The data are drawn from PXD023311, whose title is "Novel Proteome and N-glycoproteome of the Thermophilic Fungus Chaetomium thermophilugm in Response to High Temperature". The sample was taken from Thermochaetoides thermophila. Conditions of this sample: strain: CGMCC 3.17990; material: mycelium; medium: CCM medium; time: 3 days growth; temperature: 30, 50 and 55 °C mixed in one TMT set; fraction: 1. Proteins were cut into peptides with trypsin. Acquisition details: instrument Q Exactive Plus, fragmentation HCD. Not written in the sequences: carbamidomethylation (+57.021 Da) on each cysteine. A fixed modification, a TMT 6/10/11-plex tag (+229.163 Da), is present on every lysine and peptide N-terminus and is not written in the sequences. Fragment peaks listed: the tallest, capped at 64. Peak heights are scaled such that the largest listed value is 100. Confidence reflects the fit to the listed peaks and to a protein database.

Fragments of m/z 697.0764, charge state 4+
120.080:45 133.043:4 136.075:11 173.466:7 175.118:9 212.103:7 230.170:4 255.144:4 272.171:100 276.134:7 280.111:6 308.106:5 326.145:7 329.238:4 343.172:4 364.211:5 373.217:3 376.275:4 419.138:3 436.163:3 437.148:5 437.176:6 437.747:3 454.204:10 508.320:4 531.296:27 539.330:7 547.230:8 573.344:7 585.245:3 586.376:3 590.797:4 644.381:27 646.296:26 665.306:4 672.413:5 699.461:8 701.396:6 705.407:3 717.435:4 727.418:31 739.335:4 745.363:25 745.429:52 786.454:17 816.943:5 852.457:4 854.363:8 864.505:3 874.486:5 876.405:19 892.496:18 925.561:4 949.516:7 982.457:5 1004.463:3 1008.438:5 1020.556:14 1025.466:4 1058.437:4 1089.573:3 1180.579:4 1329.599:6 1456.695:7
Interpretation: VSDLTFQCFEPNNQMVVCDPR, 99%
Mods: only the fixed ones; Mass error: -3.9 ppm; Matched intensity: 76%; Backbone bonds with an ion: 15 of 20; From protein: Tubulin alpha chain (CTHT_0073290, G0SHT4); Residues the ladder does not order: S2-D3, F9-E10, P11-N13, C18-D19
Peak annotations: 175.118 (y1) | 272.171 (y2) | 547.230 (y4) | 646.296 (y5) | 745.363 (y6) | 876.405 (y7) | 1004.463 (y8) | 1329.599 (y11) | 665.306 (y11^2) | 329.238 (b1) | 531.296 (b3) | 644.381 (b4) | 745.429 (b5) | 892.496 (b6) | 1020.556 (b7) | 1180.579 (b8) | 1456.695 (b10) | 255.144 (y2-NH3) | 727.418 (b5-H2O) | 874.486 (b6-H2O) | 717.435 (a5) | 864.505 (a6) | 212.103 (int. PN) | 276.134 (int. FQ) | 280.111 (int. CF-CO) | 308.106 (int. CF) | 326.145 (int. PNN) | 419.138 (int. CFE-H2O) | 436.163 (int. FQC) | 437.148 (int. CFE) | 454.204 (int. PNNQ) | 585.245 (int. PNNQM) | 120.080 (Imm-F) | 133.043 (Imm-C(cam)) | 230.170 (intact tag)